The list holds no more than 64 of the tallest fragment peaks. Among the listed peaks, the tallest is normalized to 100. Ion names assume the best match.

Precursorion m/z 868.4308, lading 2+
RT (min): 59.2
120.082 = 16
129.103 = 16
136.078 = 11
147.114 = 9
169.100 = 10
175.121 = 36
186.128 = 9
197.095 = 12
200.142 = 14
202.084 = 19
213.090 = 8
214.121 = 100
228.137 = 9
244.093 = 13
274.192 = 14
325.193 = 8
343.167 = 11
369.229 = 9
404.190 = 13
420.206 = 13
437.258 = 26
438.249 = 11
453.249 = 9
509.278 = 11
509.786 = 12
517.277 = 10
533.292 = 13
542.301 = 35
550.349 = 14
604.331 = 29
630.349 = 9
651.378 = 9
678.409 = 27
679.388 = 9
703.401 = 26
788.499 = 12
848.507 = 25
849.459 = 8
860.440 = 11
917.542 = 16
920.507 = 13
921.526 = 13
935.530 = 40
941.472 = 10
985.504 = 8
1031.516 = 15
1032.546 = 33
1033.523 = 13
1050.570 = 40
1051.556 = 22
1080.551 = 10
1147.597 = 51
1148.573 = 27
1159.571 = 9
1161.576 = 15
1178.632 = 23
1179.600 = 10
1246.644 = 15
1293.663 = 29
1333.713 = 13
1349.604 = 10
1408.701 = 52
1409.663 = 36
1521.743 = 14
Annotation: 175.121 = y1 +R; 420.206 = y3 +NM; 533.292 = y4 +L; 604.331 = y5 +A; 703.401 = y6 +V; 917.542 = y8 +TI; 1032.546 = y9 +D; 1147.597 = y10 +D; 1246.644 = y11 +V; 202.084 = b2 +SN
Candidates, best first:
  SNSNSVDDTIVALNMR | 0.99
Mods: none
Chemical formula: C69H118N22O28S
Calculated mass: 1734.8207 Da
Precursor error: +15.2 ppm
Intensity explained: 21%
Protein match: Nuclear pore complex protein Nup98-Nup96 (NUP98, P52948)
Taxon: Homo sapiens
Measured neutral mass: 1734.847 Da
Specificity: one end was not made by the enzyme
Residues the ladder does not order: S1-N2, S3-S5, T9-I10, N14-M15

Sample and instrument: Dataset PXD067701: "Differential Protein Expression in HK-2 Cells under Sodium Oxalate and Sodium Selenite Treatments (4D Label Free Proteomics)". Sample: Homo sapiens. Recorded for this sample: strain: HK-2; material: cells. The digestion used trypsin. The instrument in this experiment was Q Exactive; ions were fragmented by HCD.